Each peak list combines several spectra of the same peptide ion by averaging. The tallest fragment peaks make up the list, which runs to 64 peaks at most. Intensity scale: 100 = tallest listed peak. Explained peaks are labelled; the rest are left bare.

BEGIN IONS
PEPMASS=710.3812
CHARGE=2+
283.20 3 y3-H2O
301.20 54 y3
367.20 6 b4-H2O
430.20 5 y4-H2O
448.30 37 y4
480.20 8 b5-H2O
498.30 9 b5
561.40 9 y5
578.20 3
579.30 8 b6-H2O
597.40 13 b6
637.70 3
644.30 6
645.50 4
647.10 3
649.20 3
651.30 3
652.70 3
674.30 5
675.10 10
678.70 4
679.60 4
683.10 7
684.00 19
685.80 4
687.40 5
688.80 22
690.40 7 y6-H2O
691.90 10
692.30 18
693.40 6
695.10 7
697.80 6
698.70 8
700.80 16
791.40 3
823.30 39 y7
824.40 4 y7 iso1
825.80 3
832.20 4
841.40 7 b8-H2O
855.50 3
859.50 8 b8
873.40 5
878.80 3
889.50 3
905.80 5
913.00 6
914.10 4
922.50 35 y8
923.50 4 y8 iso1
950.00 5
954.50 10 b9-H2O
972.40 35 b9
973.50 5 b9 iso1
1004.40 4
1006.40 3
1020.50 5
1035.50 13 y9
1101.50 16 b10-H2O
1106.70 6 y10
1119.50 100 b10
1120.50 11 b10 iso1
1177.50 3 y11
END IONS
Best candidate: ELAALVDFLM(+15.99)PGK
Estimated confidence: confident
Backbone bonds with an ion: 8 of 12 | Protein match: Chromodomain helicase hrp3 (hrp3, O14139) | Position in protein: 546-558 | Residues the ladder does not order: E1-L2, D7-F8, P11-K13

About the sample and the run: The sample derives from Schizosaccharomyces pombe. Method used for fragmentation: CID. Low-resolution MS/MS; allow 0.5 m/z on fragment masses.